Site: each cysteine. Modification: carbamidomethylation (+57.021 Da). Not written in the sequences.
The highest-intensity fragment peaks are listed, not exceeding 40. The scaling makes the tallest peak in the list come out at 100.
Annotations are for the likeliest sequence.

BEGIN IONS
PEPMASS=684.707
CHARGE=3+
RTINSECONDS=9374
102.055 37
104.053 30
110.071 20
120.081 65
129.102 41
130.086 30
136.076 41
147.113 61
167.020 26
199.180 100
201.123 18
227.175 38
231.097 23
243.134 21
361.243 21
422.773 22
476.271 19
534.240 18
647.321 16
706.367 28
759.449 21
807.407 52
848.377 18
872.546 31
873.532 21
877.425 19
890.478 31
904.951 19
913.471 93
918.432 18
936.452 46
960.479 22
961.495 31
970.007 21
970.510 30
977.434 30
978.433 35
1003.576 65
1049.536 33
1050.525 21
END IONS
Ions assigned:
147.113: y1
361.243: y3
476.271: y4
706.367: y6
807.407: y7
936.452: y8
1049.536: y9
913.471: y15 2+
970.007: y16 2+
227.175: b2
759.449: b6
1003.576: b8
129.102: y1-H2O
130.086: y1-NH3
904.951: y15-NH3 2+
961.495: y16-NH3 2+
199.180: a2
231.097: int ET
243.134: int IE
102.055: immonium E
104.053: immonium M
136.076: immonium Y
970.510: y16 2+ iso1
Candidate: ILYVRNLMIETTEDTIK [confident, 99%]
Chemical formula: C91H154N22O29S
Calculated monoisotopic mass: 2051.0973 Da
Explained intensity: 68%
Source protein: RNA-binding protein 47 (RBM47, A0AV96)
Species: Homo sapiens
Observed mass: 2051.099 Da

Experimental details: This sample is of Homo sapiens origin. Enzyme used for proteolysis: trypsin. The fragmentation method was HCD.